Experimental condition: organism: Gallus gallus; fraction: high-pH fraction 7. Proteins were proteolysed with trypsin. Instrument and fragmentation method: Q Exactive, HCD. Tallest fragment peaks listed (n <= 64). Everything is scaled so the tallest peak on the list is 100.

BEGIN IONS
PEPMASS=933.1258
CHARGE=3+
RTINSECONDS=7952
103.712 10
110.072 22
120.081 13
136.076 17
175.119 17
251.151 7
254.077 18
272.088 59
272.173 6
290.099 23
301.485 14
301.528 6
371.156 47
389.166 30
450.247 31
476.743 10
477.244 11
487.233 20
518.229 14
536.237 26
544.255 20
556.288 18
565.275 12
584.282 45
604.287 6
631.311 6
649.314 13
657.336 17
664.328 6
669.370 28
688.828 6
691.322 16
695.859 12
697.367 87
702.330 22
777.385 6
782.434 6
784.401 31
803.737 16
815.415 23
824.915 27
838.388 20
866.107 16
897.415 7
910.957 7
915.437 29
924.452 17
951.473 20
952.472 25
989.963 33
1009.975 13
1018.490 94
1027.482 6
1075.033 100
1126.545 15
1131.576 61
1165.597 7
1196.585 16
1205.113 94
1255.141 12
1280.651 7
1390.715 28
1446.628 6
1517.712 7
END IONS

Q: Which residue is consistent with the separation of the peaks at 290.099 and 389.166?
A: With a residue mass of 99.068, valine (V) matches the gap of 99.067.

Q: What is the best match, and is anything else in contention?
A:
1. DSSVFILGNTDRPDASAVHLHDFQR [fairly high, 95%]

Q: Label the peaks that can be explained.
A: 110.072 is imm(H) | 120.081 is imm(F) | 175.119 is y1 | 251.151 is internal HL | 272.088 is b3-H2O | 290.099 is b3 | 371.156 is b4-H2O | 389.166 is b4 | 450.247 is y3 | 476.743 is y7^2 | 477.244 is y7^2+i | 518.229 is b5-H2O | 536.237 is b5 | 565.275 is y4 | 631.311 is b6-H2O | 649.314 is b6 | 702.330 is y5 | 815.415 is y6 | 824.915 is y14^2 | 838.388 is b16^2 | 924.452 is y16-NH3^2 | 952.472 is y7 | 989.963 is y17^2 | 1009.975 is y18-NH3^2 | 1018.490 is y18^2 | 1075.033 is y19^2 | 1131.576 is y20^2 | 1196.585 is y21-NH3^2 | 1205.113 is y21^2 | 1280.651 is y11 | 1517.712 is b14
Likely also present: GSENSPQTLLFSATC[Carbamidomethyl]PR (2+, m/z 932.94): 272.173 is y2 | 604.287 is y5 | 691.322 is y6 | 951.473 is y8 | 1165.597 is y10 | 1390.715 is y12